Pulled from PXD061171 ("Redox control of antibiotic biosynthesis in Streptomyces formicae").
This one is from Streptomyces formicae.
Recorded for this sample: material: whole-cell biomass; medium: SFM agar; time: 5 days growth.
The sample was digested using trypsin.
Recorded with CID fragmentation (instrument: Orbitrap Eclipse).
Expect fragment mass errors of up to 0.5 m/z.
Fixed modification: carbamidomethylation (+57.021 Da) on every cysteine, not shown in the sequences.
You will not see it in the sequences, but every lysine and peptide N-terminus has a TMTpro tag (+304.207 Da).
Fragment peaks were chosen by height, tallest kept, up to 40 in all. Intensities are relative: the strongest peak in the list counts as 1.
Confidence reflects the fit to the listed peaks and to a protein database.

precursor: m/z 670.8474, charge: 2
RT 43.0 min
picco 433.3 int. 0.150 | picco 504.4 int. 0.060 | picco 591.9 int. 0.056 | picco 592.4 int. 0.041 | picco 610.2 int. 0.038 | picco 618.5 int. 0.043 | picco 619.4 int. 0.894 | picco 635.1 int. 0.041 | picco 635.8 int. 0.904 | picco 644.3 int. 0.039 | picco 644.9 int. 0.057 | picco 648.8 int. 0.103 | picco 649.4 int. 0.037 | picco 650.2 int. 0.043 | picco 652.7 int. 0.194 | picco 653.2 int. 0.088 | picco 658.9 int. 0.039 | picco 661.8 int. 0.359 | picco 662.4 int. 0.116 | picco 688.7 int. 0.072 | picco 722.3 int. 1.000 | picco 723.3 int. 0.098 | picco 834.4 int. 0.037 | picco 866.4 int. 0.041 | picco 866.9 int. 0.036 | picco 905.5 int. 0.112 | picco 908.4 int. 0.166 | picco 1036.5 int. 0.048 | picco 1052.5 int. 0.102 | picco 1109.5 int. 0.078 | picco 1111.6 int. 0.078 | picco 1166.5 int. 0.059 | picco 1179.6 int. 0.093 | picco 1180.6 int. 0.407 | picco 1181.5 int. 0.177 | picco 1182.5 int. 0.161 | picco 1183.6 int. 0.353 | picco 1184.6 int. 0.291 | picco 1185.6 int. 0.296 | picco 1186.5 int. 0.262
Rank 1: QADGTGAFGGR (confidence 99%)
Mods: only the fixed ones; Chemical formula: C50[13C]7H90N16[15N]2O19; Calculated mass: 1339.6805 Da; Precursor error: -0.2 ppm; Bond coverage: 8 of 10; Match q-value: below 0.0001; Protein: Salicylate hydroxylase (KY5_6593c, A0A291QIS9); Neutral mass: 1339.680 Da; Residues whose order the peaks leave open: G4-G6
Matched peaks:
- b1, 433.3
- b2, 504.4
- b3, 619.4
- parent-H2O²⁺, 661.8
- y8, 722.3
- y8 isotope, 723.3
- b6, 834.4
- b7, 905.5
- y10, 908.4
- b8, 1052.5
- b9, 1109.5
- b10, 1166.5